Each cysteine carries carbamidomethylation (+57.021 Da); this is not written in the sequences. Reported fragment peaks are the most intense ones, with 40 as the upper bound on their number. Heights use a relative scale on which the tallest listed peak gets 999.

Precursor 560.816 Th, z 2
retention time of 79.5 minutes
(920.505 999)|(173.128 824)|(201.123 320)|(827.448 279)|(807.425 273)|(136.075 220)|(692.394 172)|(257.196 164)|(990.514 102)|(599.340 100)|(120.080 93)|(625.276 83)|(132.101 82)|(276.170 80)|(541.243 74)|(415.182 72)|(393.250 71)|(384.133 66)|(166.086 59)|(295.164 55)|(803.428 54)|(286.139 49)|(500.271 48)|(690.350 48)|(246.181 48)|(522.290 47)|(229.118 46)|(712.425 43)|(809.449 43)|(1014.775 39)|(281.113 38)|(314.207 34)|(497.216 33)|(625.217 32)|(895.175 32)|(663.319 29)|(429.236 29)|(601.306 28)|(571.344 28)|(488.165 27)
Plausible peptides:
  TVLDGLEFKV	firm
PTMs: none
Monoisotopic mass: 1119.6176 Da
Matched intensity: 66%
Bonds covered: 6 of 9
Stretches of unproven order: T1-V2, G5-L6, K9-V10
Interpreted peaks: 120.080 imm F, 173.128 a2, 201.123 b2, 229.118 int(LD), 246.181 y2, 276.170 int(FK), 286.139 int(LDG), 314.207 b3, 393.250 y3, 415.182 int(DGLE), 429.236 b4, 522.290 y4, 571.344 a6, 599.340 b6, 692.394 y6, 807.425 y7, 920.505 y8

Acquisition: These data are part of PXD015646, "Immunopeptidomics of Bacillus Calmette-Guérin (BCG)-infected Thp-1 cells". Sample conditions: organism: Homo sapiens infected with Mycobacterium bovis BCG; strain: THP-1; material: macrophage-like cells (PMA-differentiated); treatment: infection with BCG-GFP; extract: HLA class I-bound peptides (W6/32 immunoprecipitation); fraction: pooled odd HPLC fractions. Digestion protocol: none (no protease). The experiment used Orbitrap Fusion Lumos as its mass spectrometer.